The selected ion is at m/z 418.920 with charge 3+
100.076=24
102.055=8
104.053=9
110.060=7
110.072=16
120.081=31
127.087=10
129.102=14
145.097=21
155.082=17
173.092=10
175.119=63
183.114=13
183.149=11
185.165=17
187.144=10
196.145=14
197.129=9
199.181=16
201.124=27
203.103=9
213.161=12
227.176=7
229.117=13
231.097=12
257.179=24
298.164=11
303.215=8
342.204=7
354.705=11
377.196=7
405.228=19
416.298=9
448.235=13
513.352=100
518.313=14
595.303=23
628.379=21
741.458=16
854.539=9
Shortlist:
  ATEVLLDPIKR	99%
Theoretical neutral mass: 1253.7343 Da | Intensity explained: 61% | Bond coverage: 8 of 10 | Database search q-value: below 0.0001 | Protein: Zuotin (NCU03009, Q1K934) | Precursor neutral mass: 1253.738 Da
Ion assignments: y4 at 513.352, y1 at 175.119, internal-EV-28 at 201.124, y4^2 at 257.179, a2 at 145.097, y5 at 628.379, internal-VL-28 at 185.165, b2-18 at 155.082, y6 at 741.458, internal-LL-28 at 199.181, internal-EV at 229.117, internal-TE at 231.097, internal-VL at 213.161, b2 at 173.092, y7 at 854.539, y3 at 416.298, internal-TE-28 at 203.103, y2 at 303.215, immonium E at 102.055, internal-LL at 227.176, internal-EVL at 342.204

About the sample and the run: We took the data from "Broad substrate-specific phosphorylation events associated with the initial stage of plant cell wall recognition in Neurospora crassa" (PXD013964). Taxon: Neurospora crassa. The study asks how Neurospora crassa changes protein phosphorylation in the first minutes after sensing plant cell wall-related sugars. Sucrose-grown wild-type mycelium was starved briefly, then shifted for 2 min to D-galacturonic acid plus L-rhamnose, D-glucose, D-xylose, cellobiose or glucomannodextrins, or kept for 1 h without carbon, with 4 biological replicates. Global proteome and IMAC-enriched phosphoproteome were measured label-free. Protein digestion was performed with trypsin. Measurements were performed with Q Exactive as the instrument.